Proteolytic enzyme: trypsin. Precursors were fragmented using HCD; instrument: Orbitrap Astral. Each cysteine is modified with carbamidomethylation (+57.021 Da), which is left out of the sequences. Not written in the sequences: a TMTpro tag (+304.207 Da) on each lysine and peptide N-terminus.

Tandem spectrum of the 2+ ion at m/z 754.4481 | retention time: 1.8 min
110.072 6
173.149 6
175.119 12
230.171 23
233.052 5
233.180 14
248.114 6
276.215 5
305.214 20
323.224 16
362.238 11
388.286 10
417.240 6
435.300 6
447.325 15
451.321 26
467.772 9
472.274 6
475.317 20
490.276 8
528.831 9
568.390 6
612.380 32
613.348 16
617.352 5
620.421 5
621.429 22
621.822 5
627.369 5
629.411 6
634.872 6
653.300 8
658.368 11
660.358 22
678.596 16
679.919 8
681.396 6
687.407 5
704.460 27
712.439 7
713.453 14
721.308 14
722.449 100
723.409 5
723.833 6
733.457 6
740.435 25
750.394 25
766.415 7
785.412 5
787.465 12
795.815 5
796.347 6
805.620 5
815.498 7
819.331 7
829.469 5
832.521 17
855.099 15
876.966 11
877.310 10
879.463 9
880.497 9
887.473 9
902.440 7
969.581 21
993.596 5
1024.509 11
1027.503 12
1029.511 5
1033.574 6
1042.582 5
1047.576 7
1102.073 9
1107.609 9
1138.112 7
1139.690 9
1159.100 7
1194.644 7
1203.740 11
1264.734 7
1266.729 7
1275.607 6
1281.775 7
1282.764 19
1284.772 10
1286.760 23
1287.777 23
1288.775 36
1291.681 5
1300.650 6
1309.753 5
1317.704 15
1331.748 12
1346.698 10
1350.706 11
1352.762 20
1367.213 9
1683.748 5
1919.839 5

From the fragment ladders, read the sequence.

At charge 2+, a precursor m/z of 754.4481 gives a neutral mass of 1506.882 Da.

y ladder, read from the C-terminal end, beginning with water plus a proton (19.018):
y1 451.321: +432.303 = K(+304.21)
y3 621.429: +170.108 = a gap (could be A + V, or G + L/I, in either order)
y? 1033.574: +412.145 = a gap that this step does not resolve
Last y ion to whole peptide (MH+): 474.31 = a gap (could be A + V, or G + L/I, after taking off the terminal +304.21, in either order)

b-ion ladder, read starting at the N-terminus, from a single proton (1.007):
b1 362.238: +361.231 = G with the terminal +304.21
b2 475.317: +113.079 = L/I
b3 612.380: +137.063 = H
b4 740.435: +128.055 = Q
b5 887.473: +147.038 = M(+15.99)
Delta (MH+ - H2O - last b): 602.41 = a gap that this step does not resolve

Partial sequence: GLHQM(ox)<170.108>K. Read L as L or I.

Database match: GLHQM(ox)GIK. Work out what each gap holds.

170.108 Da is GI, whose residues add up to 170.106.
Its calculated mass is 1506.884 Da, and the precursor gives 1506.882.

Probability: 99%
Peak annotations:
imm. H 110.072
whole tag 305.214
b1 362.238
a2 447.325
y1 451.321
b2 475.317
b3 612.380
y3 621.429
y4-CH4SO 704.460
a4 712.439
parent-CH4SO++ 722.449
b4-NH3 723.409
b4 740.435
y5-CH4SO 832.521
b6-CH4SO 880.497
b5 887.473
y6-CH4SO 969.581
y6 1033.574